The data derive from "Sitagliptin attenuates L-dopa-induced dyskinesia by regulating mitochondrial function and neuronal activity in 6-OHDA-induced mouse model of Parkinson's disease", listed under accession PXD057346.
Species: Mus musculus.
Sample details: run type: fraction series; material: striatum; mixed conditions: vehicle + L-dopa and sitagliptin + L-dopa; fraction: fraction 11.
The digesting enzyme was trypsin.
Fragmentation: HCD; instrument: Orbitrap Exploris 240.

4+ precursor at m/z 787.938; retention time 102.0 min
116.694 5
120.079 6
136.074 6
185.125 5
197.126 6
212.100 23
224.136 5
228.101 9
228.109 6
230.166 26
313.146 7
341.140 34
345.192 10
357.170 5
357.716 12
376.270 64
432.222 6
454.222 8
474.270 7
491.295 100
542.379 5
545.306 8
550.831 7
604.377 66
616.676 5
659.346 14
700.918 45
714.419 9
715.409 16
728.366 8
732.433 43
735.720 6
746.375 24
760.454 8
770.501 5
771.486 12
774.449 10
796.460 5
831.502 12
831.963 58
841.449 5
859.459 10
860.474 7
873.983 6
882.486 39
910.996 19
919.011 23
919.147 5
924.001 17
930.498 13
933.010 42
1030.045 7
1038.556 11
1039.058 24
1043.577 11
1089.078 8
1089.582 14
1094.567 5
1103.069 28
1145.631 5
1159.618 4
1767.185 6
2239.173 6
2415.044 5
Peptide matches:
* [TMT6plex]-DSLNSIALK[TMT6plex]FDTTPNELVQLN[Deamidated]K[TMT6plex] [99%]
Molecular formula: C132[13C]12H237N30[15N]3O44
Calculated monoisotopic mass: 3147.7636 Da
Share of listed intensity explained: 81%
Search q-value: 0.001
Source protein: Oxidation resistance protein 1 (Oxr1, Q4KMM3)
Taxon: Mus musculus
Precursor neutral mass: 3147.723 Da
Order not fixed by the main ion series: P14-N15
Peak identities: 120.079 immonium F, 185.125 int. IA, 212.100 int. PN, 230.166 cleaved tag, 313.146 int. TPN, 341.140 int. PNE, 345.192 b1, 357.170 int. NEL, 376.270 y1, 432.222 b2, 454.222 int. PNEL, 474.270 y2-NH3, 491.295 y2, 542.379 int. ALK[TMT6plex], 545.306 b3, 604.377 y3, 659.346 b4, 700.918 b9²⁺, 714.419 y4-H2O, 715.409 y4-NH3, 728.366 b5-H2O, 732.433 y4, 746.375 b5, 774.449 b10²⁺, 831.502 y5, 831.963 b11²⁺, 841.449 b6-H2O, 859.459 b6, 882.486 b12²⁺, 924.001 b13-H2O²⁺, 930.498 b7, 933.010 b13²⁺, 1030.045 b15-NH3²⁺, 1038.556 b15²⁺, 1039.058 b15²⁺ isotope, 1043.577 b8, 1094.567 b16-NH3²⁺, 1103.069 b16²⁺, 1145.631 y16²⁺, 1159.618 b17²⁺